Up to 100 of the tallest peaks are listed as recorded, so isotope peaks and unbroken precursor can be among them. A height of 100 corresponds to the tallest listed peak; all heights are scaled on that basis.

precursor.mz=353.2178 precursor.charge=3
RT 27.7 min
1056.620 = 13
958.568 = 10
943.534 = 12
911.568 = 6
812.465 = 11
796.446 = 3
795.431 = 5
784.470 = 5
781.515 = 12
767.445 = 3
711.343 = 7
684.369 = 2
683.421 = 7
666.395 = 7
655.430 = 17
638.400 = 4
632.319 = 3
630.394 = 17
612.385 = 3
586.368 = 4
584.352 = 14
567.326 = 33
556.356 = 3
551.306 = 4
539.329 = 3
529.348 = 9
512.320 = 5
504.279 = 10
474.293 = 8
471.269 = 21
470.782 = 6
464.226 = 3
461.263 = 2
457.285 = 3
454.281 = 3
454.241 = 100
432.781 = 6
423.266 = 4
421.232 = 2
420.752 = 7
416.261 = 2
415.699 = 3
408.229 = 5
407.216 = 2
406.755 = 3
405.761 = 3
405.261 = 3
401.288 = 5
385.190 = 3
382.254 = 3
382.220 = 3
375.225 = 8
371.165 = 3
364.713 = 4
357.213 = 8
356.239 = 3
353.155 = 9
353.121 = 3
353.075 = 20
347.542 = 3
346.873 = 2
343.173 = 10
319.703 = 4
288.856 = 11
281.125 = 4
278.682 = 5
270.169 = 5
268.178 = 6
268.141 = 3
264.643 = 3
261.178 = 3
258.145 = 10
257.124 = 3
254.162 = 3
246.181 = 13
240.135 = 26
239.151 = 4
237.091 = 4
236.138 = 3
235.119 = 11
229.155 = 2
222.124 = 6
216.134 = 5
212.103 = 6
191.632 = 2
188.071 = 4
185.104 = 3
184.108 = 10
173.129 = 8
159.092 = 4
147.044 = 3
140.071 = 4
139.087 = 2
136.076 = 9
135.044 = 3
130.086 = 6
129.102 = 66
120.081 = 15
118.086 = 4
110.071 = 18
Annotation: 118.086 [y1]; 229.155 [y2-NH3]; 236.138 [b4^2+]; 246.181 [y2]; 268.178 [b2-NH3]; 343.173 [internal-RAD]; 347.542 [parent-NH3^3+]; 356.239 [b3]; 357.213 [y3-H2O]; 375.225 [y3]; 454.241 [b4-NH3]; 470.782 [b8^2+]; 471.269 [b4]; 474.293 [y4]; 556.356 [a5]; 567.326 [b5-NH3]; 584.352 [b5]; 655.430 [a6]; 666.395 [b6-NH3]; 683.421 [b6]; 784.470 [a7]; 795.431 [b7-NH3]; 812.465 [b7]
Proposed peptides:
  KRADLVEKV (confidence 99%)
Modified residues: none; Precursor mass error: +2.3 ppm; Matched intensity: 37%; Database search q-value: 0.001; Source protein: Atrophin-1 (ATN1, P54259); Organism: Homo sapiens

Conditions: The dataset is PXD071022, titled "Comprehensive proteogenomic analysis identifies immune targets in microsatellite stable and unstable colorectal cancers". Sample source (organism): Homo sapiens. Recorded for this sample: material: primary tumor tissue (colon); clinical group: colorectal adenocarcinoma; extract: HLA class I peptides (W6/32 immunoprecipitation). Sample preparation did not include digestion with a protease. MS used: Orbitrap Ascend.